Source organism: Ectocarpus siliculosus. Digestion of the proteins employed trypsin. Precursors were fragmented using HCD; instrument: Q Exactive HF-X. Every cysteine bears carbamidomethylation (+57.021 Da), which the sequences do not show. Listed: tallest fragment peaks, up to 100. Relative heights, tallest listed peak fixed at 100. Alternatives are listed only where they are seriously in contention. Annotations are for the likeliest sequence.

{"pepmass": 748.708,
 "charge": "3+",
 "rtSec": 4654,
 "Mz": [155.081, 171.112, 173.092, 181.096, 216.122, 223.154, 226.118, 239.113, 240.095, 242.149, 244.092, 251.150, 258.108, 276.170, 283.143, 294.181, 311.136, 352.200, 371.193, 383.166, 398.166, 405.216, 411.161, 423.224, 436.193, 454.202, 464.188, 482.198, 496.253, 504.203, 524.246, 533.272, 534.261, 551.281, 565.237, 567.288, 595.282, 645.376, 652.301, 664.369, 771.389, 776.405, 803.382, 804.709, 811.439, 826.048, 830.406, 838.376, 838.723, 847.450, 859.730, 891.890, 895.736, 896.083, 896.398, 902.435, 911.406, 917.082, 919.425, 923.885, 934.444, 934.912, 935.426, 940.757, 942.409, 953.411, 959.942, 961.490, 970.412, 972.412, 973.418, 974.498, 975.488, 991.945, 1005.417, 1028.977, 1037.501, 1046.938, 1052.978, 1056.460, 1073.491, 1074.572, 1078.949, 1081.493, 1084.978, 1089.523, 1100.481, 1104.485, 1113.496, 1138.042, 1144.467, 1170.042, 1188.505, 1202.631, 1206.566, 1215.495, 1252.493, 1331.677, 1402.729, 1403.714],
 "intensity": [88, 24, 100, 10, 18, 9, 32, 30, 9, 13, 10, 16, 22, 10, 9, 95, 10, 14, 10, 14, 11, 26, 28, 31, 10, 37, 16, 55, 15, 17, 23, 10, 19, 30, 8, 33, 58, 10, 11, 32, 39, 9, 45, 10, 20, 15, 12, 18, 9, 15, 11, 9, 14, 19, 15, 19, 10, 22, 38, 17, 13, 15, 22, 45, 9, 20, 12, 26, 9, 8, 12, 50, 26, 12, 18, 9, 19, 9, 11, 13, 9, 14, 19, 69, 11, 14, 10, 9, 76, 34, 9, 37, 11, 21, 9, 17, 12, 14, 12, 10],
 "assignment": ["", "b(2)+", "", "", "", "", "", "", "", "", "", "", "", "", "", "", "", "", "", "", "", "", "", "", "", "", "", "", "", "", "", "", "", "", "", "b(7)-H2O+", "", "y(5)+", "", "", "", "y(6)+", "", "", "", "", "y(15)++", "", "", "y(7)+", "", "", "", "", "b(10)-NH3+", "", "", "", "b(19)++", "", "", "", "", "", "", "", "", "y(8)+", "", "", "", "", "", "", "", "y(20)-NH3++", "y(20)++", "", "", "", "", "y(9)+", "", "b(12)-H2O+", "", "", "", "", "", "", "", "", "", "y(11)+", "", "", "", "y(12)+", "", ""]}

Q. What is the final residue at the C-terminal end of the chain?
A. K (lysine).

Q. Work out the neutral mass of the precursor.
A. In daltons, 2243.102, from (m/z − 1.00728) × 3.

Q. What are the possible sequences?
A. AVGGSNVEQAEGALNAMTHFIK (prob. 0.95)
Probable co-eluting peptide: ATAGDTHLGGEDFDNRM[+15.9949]VDYFLQEFK, charge 4, m/z 748.84; its peaks: b(2)+ 173.092, y(2)+ 294.181, y(3)+ 423.224, y(4)+ 551.281, y(5)+ 664.369, y(7)+ 974.498, y(8)+ 1089.523